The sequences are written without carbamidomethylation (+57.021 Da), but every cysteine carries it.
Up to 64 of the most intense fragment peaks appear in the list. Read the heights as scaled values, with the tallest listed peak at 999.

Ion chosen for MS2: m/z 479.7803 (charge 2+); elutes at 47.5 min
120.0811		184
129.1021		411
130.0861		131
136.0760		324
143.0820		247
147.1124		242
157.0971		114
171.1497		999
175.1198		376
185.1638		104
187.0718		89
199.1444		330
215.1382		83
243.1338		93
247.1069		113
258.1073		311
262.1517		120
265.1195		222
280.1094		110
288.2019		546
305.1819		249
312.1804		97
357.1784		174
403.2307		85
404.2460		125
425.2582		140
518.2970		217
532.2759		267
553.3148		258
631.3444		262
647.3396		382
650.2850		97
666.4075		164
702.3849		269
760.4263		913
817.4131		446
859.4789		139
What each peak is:
- y1, 147.1124
- y3, 305.1819
- y4, 404.2460
- y5, 518.2970
- y6, 647.3396
- y7, 760.4263
- y8, 859.4789
- b2, 199.1444
- y1-H2O, 129.1021
- y1-NH3, 130.0861
- a2, 171.1497
- int. IEN, 357.1784
Match: VVIENVGTK
Estimated probability: 0.99
Modified residues: none
Formula: C42H75N11O14
Theoretical neutral mass: 957.5495 Da
Order not shown by the fragments: G7-T8
Probable co-eluting peptide: AADAVEDLR [z=2] - b2 143.0820, y1 175.1198, b3 258.1073, y2 288.2019, y3 403.2307, y4 532.2759, y5 631.3444

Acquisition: Material from Rattus norvegicus was analysed. Protein digestion was performed with trypsin. Acquisition was done on Q Exactive.